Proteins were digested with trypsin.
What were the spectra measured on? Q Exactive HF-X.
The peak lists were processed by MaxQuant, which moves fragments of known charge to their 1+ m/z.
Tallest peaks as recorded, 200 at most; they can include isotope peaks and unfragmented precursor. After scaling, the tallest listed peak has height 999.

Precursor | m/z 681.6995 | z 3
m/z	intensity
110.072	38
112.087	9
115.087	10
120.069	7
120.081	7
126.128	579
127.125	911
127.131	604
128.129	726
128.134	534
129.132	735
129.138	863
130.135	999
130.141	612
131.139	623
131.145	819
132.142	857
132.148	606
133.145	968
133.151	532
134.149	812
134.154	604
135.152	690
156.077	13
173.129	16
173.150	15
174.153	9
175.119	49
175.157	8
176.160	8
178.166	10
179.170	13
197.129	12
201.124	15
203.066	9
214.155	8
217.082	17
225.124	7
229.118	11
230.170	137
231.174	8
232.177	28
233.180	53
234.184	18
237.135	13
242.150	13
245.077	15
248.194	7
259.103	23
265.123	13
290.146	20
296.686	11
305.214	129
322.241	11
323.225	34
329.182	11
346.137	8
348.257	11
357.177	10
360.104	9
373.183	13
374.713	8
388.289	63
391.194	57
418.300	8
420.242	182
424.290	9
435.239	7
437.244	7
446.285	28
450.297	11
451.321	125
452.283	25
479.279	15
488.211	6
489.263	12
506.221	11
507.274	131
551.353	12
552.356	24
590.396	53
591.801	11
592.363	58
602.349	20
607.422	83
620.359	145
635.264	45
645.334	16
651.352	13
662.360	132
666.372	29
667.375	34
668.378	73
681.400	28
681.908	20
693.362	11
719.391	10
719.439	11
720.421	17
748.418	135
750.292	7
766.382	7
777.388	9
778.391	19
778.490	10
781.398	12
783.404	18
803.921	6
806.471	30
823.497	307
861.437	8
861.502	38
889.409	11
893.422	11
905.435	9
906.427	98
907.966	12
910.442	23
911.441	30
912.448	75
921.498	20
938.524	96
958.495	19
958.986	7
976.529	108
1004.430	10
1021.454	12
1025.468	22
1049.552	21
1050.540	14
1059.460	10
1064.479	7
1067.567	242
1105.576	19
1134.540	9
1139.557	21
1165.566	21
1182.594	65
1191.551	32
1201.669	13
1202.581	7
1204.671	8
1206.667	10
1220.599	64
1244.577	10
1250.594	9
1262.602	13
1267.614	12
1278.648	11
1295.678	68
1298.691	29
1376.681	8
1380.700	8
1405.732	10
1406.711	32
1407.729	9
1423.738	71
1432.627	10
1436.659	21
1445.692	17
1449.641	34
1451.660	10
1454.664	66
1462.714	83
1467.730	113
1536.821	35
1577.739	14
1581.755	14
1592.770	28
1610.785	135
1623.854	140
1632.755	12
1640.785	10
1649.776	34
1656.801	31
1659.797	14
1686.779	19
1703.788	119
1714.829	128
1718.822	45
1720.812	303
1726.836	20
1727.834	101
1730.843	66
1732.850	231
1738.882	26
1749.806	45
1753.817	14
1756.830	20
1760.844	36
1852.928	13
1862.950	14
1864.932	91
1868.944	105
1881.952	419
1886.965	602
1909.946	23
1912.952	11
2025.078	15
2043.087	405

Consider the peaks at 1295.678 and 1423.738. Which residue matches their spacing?
Subtraction gives 128.060, which matches the residue mass of glutamine (Q) (128.059).

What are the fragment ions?
- y1 +K(tmtpro), 451.321
- y2 +R, 607.422
- y4 +SE, 823.497
- y5 +D, 938.524
- y6 +E, 1067.567
- y7 +D, 1182.594
- y7++, 591.801
- y8 +L, 1295.678
- y9 +Q, 1423.738
- y10 +I, 1536.821
- y11 +S, 1623.854
- b1 +(tmtpro)-D, 420.242
- b2 +S, 507.274
- b3 +I, 620.359
- b4 +Q, 748.418
- b5 +L, 861.502
- b6 +D, 976.529
- b7 +E, 1105.576
- b8 +D, 1220.599
- b11 +SER, 1592.770
- y2-NH3, 590.396
- y3-NH3, 719.439
- y4-NH3, 806.471
- y5-NH3, 921.498
- y6-H2O, 1049.552
- y6-NH3, 1050.540
- y7-NH3, 1165.566
- y8-NH3, 1278.648
- y9-H2O, 1405.732
- y9-NH3, 1406.711
- y11-NH3++, 803.921
- b2-H2O, 489.263
- b3-H2O, 602.349
- b8-H2O, 1202.581
- a2, 479.279
- a3, 592.363
- a4, 720.421
- prec, 2043.087
- internal SIQ, 329.182
- internal QLD, 357.177
- internal DED, 360.104
- internal SER, 373.183
- internal DSER, 488.211
- imm(R-NH3), 112.087
- cleaved tag, 305.214
- tag reporter, 126.128
- tag reporter, 127.125
- tag reporter, 127.131
- tag reporter, 128.129
- tag reporter, 128.134
- tag reporter, 129.132
- tag reporter, 129.138
- tag reporter, 130.135
- tag reporter, 130.141
- tag reporter, 131.139
- tag reporter, 131.145
- tag reporter, 132.142
- tag reporter, 132.148
- tag reporter, 133.145
- tag reporter, 133.151
- tag reporter, 134.149
- tag reporter, 134.154
- tag reporter, 135.152

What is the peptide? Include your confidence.
(tmtpro)-DSIQLDEDSERK(tmtpro)
Reliability: 99%
Lower-ranked matches: n/a